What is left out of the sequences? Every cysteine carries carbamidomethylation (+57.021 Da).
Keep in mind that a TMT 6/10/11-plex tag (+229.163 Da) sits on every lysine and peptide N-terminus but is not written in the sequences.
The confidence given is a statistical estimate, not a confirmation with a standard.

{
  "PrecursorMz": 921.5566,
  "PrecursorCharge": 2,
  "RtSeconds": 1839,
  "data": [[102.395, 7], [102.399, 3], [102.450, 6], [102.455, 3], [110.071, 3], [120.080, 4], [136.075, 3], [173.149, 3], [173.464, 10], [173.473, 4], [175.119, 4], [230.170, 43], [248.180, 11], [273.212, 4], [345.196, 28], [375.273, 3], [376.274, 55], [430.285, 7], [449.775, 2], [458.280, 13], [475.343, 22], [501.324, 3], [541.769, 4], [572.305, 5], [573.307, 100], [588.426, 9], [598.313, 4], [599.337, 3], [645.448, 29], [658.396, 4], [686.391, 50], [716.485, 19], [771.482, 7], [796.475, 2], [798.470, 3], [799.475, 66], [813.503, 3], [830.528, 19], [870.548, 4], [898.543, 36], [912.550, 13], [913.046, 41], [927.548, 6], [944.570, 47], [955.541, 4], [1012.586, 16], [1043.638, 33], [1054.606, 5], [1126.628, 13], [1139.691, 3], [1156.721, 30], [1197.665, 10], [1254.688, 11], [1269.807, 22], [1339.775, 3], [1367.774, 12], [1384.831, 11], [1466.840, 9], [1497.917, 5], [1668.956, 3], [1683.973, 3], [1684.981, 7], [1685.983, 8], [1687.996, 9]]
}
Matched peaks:
* 376.274 = y1 +K
* 475.343 = y2 +V
* 588.426 = y3 +L
* 645.448 = y4 +G
* 716.485 = y5 +A
* 830.528 = y6 +N
* 944.570 = y7 +N
* 1043.638 = y8 +V
* 1156.721 = y9 +L
* 1269.807 = y10 +I
* 1384.831 = y11 +D
* 1497.917 = y12 +I
* 345.196 = b1 +D
* 458.280 = b2 +I
* 573.307 = b3 +D
* 686.391 = b4 +I
* 799.475 = b5 +L
* 898.543 = b6 +V
* 1012.586 = b7 +N
* 1126.628 = b8 +N
* 1197.665 = b9 +A
* 1254.688 = b10 +G
* 1367.774 = b11 +L
* 1466.840 = b12 +V
* 813.503 = y6-NH3
* 927.548 = y7-NH3
* 1139.691 = y9-NH3
* 430.285 = a2
* 658.396 = a4
* 771.482 = a5
* 870.548 = a6
* 1339.775 = a11
* 912.550 = precursor-H2O 2+
* 913.046 = precursor-NH3 2+
* 230.170 = cleaved tag
Peptide matches: {"DIDILVNNAGLVK": "99%"}
Formula: C77[13C]8H146N18[15N]2O24; Backbone bonds with an ion: 12 of 12; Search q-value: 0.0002; Precursor neutral mass: 1841.099 Da; Stretches of unproven order: none

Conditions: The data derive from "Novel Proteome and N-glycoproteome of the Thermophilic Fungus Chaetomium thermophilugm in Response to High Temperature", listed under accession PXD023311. The sample originates from Thermochaetoides thermophila. enzyme=trypsin. Spectra from Q Exactive Plus, fragmentation method HCD.